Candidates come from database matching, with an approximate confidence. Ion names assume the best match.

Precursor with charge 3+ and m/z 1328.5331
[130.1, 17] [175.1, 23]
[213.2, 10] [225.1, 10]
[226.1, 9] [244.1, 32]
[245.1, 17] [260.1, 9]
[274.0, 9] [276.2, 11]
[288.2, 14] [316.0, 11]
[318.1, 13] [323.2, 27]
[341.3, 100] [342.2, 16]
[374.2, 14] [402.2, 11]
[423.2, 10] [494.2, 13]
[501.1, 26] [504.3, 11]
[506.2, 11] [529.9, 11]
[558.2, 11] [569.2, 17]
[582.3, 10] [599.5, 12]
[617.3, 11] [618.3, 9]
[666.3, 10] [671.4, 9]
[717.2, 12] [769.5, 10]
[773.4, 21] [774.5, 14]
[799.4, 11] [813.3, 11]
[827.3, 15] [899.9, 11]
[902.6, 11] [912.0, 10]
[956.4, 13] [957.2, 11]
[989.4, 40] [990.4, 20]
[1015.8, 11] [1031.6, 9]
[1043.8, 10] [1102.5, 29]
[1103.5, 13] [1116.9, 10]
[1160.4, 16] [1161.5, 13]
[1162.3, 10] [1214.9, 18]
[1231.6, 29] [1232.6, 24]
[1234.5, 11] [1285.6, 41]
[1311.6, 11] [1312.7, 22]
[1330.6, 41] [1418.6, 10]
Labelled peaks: 130.1 = y1-17, 244.1 = y2 or b3, 323.2 = y3-18, 341.3 = y3, 501.1 = y4, 569.2 = b6, 773.4 = y7, 827.3 = b8, 956.4 = b9, 989.4 = y9, 990.4 = y9+i, 1102.5 = y10, 1103.5 = y10+i, 1160.4 = b11, 1161.5 = b11+i, 1231.6 = y11, 1232.6 = y11+i, 1311.6 = y23(2+)
Peptide: GEGTHSEEEGFAMDEEDSDGELNTWELSEGTNC[Carbamidomethyl]PPK
ID confidence: 0.90
Monoisotopic mass: 3982.5905 Da; Error: -3.3 ppm; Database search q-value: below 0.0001; From protein: Coordinator of PRMT5 and differentiation stimulator (COPRS, Q9NQ92); Residues: 70-105; Observed mass: 3982.577 Da

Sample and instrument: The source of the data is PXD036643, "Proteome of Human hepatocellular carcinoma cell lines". Organism of origin: Homo sapiens. Conditions of this sample: run type: fraction series; strain: HCCLM3; material: cultured cells; health: hepatocellular carcinoma; medium: DMEM with 10% fetal bovine serum; extract: whole-cell lysate tryptic peptides, high-pH reversed-phase fractionated; fraction: 1. For digestion, trypsin was used. How were the spectra acquired? On Q Exactive HF, using HCD. Low-resolution MS/MS; allow 0.5 m/z on fragment masses.